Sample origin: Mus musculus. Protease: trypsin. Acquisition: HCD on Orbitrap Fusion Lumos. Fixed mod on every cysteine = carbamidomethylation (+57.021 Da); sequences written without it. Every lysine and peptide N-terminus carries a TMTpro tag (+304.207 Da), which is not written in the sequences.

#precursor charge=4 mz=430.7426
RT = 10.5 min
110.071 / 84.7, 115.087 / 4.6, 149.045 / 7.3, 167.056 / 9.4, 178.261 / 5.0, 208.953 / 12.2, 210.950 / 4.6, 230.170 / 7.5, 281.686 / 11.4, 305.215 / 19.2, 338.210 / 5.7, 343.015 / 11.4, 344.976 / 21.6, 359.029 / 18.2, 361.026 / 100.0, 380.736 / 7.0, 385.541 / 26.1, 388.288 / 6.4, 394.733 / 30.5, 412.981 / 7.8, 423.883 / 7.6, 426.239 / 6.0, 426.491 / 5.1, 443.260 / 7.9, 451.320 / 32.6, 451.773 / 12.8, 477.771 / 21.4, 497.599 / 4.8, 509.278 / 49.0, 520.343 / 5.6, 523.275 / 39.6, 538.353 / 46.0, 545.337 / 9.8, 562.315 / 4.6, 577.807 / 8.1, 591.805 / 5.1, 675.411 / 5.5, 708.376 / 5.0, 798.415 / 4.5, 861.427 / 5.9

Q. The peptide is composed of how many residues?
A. 9 residues long.

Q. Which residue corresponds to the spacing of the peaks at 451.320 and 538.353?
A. The gap comes to 87.033. The residue that fits is serine (S), residue mass 87.032.

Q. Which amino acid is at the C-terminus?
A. Lysine, symbol K.

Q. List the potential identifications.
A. TRPEPCHSK 0.99

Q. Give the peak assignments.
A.
110.07 imm(H)
281.69 b2(2+)
305.22 whole tag
338.21 y3(2+)
394.73 b4(2+)
423.88 b8(3+)
426.24 precursor-H2O(4+)
426.49 precursor-H2O(4+) M+1
443.26 b5(2+)
451.32 y1
520.34 y2-H2O
523.28 b6(2+)
538.35 y2
545.34 b2-NH3
591.81 b7(2+)
675.41 y3

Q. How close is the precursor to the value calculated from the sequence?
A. We calculate m/z 430.7419, so the error is +1.7 ppm.